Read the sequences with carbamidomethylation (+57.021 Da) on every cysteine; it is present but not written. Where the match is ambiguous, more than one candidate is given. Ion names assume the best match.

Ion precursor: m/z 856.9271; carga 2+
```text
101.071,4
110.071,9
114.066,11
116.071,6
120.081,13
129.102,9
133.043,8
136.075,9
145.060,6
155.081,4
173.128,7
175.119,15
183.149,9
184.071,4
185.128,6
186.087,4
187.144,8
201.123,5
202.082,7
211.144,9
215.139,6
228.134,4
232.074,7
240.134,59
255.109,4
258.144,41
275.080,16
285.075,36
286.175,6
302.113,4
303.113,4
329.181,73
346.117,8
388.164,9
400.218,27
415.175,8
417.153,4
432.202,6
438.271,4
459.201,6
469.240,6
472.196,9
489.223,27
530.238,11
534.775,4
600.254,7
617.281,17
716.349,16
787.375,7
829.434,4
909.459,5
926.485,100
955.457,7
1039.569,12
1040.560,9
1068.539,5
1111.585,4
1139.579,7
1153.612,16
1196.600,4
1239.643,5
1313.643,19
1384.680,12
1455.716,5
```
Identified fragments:
| m/z | ion |
|---|---|
| 175.119 | y1 |
| 432.202 | y3 |
| 489.223 | y4 |
| 617.281 | y5 |
| 716.349 | y6 |
| 829.434 | y7 |
| 926.485 | y8 |
| 1039.569 | y9 |
| 1153.612 | y10 |
| 1313.643 | y11 |
| 1384.680 | y12 |
| 1455.716 | y13 |
| 145.060 | b1 |
| 258.144 | b2 |
| 329.181 | b3 |
| 400.218 | b4 |
| 787.375 | b7 |
| 415.175 | y3-NH3 |
| 472.196 | y4-NH3 |
| 600.254 | y5-NH3 |
| 909.459 | y8-NH3 |
| 240.134 | b2-H2O |
| 155.081 | int GP |
| 183.149 | int LP-CO |
| 185.128 | int IA |
| 186.087 | int QG |
| 211.144 | int LP |
| 228.134 | int NL |
| 232.074 | int AC |
| 275.080 | int CN |
| 303.113 | int AAC |
| 346.117 | int ACN |
| 388.164 | int CNL |
| 417.153 | int AACN |
| 438.271 | int NLPI |
| 459.201 | int ACNL |
| 101.071 | Q immonium |
| 133.043 | C(cam) immonium |
Peptide: (carb)-TIAACNLPIVQGPCR (probable)
Chemical formula: C71H121N23O22S2
Calculated mass: 1711.8498 Da
Mass error: -5.9 ppm
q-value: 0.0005
Source protein: Protein AMBP (Ambp, Q64240)
Position in protein: 282-296
Species: Rattus norvegicus
Precursor neutral mass: 1711.840 Da

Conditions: Origin (species): Rattus norvegicus. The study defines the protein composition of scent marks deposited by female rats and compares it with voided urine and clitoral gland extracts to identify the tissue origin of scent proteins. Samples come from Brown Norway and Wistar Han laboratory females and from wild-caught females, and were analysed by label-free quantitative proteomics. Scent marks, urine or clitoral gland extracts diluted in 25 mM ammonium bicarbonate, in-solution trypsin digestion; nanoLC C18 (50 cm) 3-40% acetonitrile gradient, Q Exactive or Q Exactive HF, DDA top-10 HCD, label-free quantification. Experimental condition: method: nanoLC-MS/MS, data-dependent acquisition, label-free. Enzymatic digestion was performed using trypsin.